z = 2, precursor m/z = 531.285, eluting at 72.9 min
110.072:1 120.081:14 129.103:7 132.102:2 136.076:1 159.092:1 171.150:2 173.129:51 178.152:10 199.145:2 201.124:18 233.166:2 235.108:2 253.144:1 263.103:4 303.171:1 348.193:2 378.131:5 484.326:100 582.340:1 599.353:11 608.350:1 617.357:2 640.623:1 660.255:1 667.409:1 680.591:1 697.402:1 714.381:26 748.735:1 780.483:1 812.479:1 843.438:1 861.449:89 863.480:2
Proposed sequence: SLFDDPRVL
Conf.: 99%
Also possible: -
Chemical formula: C48H76N12O15; Monoisotopic mass: 1060.5553 Da; Bonds covered: 5 of 8; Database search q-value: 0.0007; Protein match: E3 ubiquitin-protein ligase TRIM13 (TRIM13, O60858); Taxon: Homo sapiens; Neutral mass: 1060.555 Da
Marked peaks: imm(F) at 120.081, y_1 at 132.102, a_2 at 173.129, b_2 at 201.124, int. FD-CO at 235.108, int. FD at 263.103, b_3 at 348.193, int. FDD at 378.131, y_4 at 484.326, y_5 at 599.353, y_6 at 714.381, y_7-H2O at 843.438, y_7 at 861.449

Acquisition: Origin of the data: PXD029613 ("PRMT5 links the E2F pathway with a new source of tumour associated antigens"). Species sampled: Homo sapiens. Sample conditions: strain: HCT116; material: colon cancer cells. Keep in mind that nobody digested this sample with a protease before measuring it. MS/MS acquired on Orbitrap Fusion Lumos.